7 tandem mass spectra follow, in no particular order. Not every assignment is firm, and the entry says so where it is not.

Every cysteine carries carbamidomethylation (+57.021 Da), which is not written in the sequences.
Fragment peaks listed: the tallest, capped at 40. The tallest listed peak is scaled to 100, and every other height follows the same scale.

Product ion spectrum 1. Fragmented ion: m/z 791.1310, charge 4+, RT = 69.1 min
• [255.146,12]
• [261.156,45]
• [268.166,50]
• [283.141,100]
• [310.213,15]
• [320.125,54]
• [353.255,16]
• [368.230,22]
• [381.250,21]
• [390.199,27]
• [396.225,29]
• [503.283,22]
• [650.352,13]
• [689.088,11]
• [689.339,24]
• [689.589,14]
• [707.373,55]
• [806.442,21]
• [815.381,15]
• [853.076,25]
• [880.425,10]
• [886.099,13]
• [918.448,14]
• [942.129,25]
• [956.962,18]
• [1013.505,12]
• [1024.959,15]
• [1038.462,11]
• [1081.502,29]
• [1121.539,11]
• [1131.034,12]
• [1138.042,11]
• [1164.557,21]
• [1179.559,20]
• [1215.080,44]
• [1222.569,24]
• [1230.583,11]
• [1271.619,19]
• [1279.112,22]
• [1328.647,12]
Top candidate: SGRSGSSLYQVSTHEQPDSAHGRTGTSTGGR at M+1 [low]
Assignments:
  1215.080 y23^2
  1271.619 y24^2

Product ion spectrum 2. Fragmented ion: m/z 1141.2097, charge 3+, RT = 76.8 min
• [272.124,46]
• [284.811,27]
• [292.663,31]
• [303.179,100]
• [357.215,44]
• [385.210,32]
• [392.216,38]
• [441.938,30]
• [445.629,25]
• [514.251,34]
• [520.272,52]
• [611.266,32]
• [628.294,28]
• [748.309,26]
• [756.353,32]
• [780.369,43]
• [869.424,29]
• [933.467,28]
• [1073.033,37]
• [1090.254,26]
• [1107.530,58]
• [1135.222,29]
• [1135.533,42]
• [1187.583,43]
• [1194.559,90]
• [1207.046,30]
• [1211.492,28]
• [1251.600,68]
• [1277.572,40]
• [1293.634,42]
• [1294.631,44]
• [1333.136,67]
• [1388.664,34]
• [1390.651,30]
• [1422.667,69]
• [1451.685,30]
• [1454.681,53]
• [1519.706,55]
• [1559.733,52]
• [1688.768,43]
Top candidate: no reliable match

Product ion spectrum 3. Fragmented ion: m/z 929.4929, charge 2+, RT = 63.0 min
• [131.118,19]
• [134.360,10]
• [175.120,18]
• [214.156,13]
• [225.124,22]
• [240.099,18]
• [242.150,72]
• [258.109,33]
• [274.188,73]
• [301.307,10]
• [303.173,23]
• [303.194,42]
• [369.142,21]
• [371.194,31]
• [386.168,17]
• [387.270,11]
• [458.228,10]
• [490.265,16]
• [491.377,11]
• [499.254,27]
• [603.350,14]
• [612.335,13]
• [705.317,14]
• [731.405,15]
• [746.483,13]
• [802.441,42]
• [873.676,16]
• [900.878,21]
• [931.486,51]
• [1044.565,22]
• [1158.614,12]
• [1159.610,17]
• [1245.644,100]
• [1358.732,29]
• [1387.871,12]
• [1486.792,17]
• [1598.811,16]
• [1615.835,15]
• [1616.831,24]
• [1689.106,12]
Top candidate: QLEEIKRNASGDELVR at M+1 [very low]; else QLEEIKRN[Deamidated]ASGDELVR [very low]
The extra dalton could be deamidation or an isotope peak.
Assignments for the leading candidate:
  175.120 y1
  274.188 y2
  387.270 y3
  1486.792 y13
  1615.835 y14
  242.150 b2
  371.194 b3
  1598.811 y14-NH3
  225.124 b2-NH3
  214.156 a2
  1616.831 y14 M+1

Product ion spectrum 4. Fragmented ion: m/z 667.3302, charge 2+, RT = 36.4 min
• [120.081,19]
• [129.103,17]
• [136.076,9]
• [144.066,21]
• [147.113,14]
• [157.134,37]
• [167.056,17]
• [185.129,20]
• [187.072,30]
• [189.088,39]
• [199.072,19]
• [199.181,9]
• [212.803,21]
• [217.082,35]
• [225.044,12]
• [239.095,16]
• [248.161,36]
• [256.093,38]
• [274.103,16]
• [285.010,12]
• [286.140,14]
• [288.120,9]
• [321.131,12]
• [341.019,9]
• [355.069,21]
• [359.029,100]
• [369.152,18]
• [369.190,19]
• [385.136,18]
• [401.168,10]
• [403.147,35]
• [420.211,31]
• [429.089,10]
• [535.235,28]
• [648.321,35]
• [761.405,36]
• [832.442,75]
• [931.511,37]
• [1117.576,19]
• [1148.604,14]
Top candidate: not identified

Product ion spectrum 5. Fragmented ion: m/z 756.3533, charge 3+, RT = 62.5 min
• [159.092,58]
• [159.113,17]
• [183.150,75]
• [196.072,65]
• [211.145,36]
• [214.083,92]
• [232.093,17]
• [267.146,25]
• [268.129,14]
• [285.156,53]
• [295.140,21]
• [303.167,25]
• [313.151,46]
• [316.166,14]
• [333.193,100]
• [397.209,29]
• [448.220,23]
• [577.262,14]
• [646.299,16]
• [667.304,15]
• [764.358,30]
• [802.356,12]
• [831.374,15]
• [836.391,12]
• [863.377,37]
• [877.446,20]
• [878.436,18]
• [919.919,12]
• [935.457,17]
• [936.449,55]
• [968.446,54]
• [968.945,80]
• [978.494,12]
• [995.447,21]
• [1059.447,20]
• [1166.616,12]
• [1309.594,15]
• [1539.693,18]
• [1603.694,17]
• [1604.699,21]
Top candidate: unidentified

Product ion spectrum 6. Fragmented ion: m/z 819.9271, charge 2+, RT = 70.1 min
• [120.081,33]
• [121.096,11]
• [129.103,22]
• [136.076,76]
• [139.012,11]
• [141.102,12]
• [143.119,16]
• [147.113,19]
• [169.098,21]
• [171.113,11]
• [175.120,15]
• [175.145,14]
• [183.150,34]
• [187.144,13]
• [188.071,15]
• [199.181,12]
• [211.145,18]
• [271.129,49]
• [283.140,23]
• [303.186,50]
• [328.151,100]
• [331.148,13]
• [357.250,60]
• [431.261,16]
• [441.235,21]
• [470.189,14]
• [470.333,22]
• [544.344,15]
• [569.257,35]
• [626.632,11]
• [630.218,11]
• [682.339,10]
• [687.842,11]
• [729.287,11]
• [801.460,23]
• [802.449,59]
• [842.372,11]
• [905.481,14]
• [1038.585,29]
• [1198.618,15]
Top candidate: [Formyl]-ELGICPDDAAVIPIK [fairly high]
Assignments:
  147.113 y1
  357.250 y3
  470.333 y4
  1038.585 y10
  1198.618 y11
  271.129 b2
  328.151 b3
  441.235 b4
  129.103 y1-H2O
  470.189 internal PDDAA
  569.257 internal PDDAAV

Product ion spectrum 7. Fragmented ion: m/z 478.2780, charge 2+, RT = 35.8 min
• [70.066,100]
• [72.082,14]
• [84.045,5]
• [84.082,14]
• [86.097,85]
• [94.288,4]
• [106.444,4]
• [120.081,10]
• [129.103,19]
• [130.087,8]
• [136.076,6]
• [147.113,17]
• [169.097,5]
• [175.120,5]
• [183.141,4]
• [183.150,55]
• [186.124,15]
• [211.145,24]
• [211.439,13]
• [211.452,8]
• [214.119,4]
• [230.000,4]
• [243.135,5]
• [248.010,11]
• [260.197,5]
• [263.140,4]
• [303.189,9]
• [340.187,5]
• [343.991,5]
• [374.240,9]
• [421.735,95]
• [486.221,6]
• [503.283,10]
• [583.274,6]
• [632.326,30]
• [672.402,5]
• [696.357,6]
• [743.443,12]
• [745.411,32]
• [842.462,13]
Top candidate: IPEDILQK [low]; else LEPS[Formyl]QLLK [very low]
Different peptides fit this precursor.
Assignments for the leading candidate:
  147.113 y1
  745.411 y6
  842.462 y7
  421.735 y7^2
  211.145 b2
  340.187 b3
  129.103 y1-H2O
  130.087 y1-NH3
  183.150 a2
  696.357 internal PEDILQ
  70.066 Imm-P
  84.045 Imm-E-H2O
  84.082 Imm-K-NH3
  86.097 Imm-L/I

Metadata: Proteins were subjected to digestion with trypsin. For these measurements the instrument was Q Exactive HF and fragmentation was done by HCD.